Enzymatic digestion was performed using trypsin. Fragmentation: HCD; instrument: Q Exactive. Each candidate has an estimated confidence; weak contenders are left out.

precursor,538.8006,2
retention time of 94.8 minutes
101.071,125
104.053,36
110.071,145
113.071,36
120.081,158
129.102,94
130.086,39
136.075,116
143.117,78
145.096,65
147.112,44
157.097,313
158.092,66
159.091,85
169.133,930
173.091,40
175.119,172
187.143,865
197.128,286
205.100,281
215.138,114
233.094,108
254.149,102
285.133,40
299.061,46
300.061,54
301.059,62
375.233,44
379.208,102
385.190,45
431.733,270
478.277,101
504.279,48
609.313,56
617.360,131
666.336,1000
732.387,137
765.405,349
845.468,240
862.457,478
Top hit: TLPVGMVGFR (confident, 99%)
Molecular formula: C49H81N13O12S
Calculated monoisotopic mass: 1075.5848 Da
Error: +1.7 ppm
Explained intensity: 61%
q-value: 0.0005
Measured neutral mass: 1075.587 Da
Order not shown by the fragments: T1-L2, G8-F9
Explained peaks:
104.053,imm. M
120.081,imm. F
129.102,int(VG-CO)
157.097,int(VG)
158.092,y1-NH3
175.119,y1
187.143,a2
197.128,b2-H2O
215.138,b2
254.149,int(PVG)
379.208,y3
385.190,int(PVGM)
431.733,y8^2
478.277,y4
609.313,y5
666.336,y6
765.405,y7
862.457,y8